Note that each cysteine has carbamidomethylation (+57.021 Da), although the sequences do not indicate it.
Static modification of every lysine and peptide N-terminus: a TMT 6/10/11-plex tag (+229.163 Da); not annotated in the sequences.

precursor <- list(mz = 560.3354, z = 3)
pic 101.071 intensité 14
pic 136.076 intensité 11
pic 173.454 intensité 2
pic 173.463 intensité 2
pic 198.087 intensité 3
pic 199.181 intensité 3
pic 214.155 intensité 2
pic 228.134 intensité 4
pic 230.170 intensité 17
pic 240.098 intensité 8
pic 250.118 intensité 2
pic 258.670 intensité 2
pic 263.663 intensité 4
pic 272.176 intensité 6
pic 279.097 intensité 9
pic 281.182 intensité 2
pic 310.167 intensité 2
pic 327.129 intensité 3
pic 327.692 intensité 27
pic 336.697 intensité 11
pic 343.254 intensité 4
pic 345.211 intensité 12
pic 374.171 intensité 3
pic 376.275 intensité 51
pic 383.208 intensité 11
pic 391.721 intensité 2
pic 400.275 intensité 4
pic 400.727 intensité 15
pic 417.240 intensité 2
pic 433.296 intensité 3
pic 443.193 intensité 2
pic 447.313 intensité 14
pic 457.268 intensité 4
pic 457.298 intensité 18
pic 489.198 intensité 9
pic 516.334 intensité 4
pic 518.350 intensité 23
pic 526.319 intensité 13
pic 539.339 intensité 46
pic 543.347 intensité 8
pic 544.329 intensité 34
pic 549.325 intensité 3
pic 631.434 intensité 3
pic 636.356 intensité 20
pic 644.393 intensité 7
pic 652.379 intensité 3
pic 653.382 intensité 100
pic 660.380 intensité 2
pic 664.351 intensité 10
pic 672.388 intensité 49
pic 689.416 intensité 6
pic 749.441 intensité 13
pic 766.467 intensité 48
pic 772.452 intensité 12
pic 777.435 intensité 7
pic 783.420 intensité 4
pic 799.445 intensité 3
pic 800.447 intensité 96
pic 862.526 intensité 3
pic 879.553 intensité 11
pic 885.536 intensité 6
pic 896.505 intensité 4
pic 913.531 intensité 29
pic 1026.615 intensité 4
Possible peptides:
- LGGSQQLLNYK (confidence 99%)
Calculated mass: 1677.9820 Da; Precursor mass error: +1.4 ppm; Cleavages seen: 10 of 10; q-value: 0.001; From protein: Semenogelin-2 (SEMG2, Q02383); Species: Homo sapiens; Neutral mass: 1677.984 Da; Stretches of unproven order: none
Peak assignments: {"y(1)": 376.275, "y(2)": 539.339, "y(3)": 653.382, "y(4)": 766.467, "y(5)": 879.553, "b(1)": 343.254, "b(2)": 400.275, "b(3)": 457.298, "b(4)": 544.329, "b(5)": 672.388, "b(6)": 800.447, "b(7)": 913.531, "b(8)": 1026.615, "y(3)-NH3": 636.356, "y(4)-NH3": 749.441, "y(5)-NH3": 862.526, "b(4)-H2O": 526.319, "b(6)-NH3": 783.420, "b(7)-NH3": 896.505, "a(4)": 516.334, "a(5)": 644.393, "a(6)": 772.452, "a(7)": 885.536, "int(LN)": 228.134, "Imm-Q": 101.071, "Imm-Y": 136.076, "intact tag": 230.170}

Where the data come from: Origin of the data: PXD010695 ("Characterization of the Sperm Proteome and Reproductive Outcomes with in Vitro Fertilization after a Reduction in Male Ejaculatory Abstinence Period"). The sample comes from Homo sapiens. Enzymatic digestion was performed using trypsin. The instrument was Orbitrap Fusion, and the fragmentation method was HCD.